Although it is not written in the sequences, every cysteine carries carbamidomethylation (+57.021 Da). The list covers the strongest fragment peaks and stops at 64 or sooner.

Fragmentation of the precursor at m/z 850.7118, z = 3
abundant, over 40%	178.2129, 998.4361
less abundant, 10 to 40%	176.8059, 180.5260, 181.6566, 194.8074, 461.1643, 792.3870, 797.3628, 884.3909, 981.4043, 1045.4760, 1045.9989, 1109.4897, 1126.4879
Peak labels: 797.3628 -> y8, 884.3909 -> y9 +S, 998.4361 -> y10 +N, 1126.4879 -> y11 +Q, 1045.4760 -> y19^2, 461.1643 -> b5, 981.4043 -> y10-17, 1109.4897 -> y11-17, 792.3870 -> int(PK(gg)YSTT)
Peptide: SSGNDPK(gg)YSTTTAQNSSSSSSQSK (prob. 0.60)
Observed mass: 2549.114 Da

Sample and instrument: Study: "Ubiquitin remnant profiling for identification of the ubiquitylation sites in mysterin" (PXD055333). The biological material was derived from Homo sapiens. Sample conditions: strain: HEK293T; material: cells; genotype: mysterin wild type overexpression; extract: K-ε-GG ubiquitin remnant peptide enrichment. The peptides come from proteins digested with trypsin. Fragmentation by HCD; spectra measured on Orbitrap Fusion Lumos.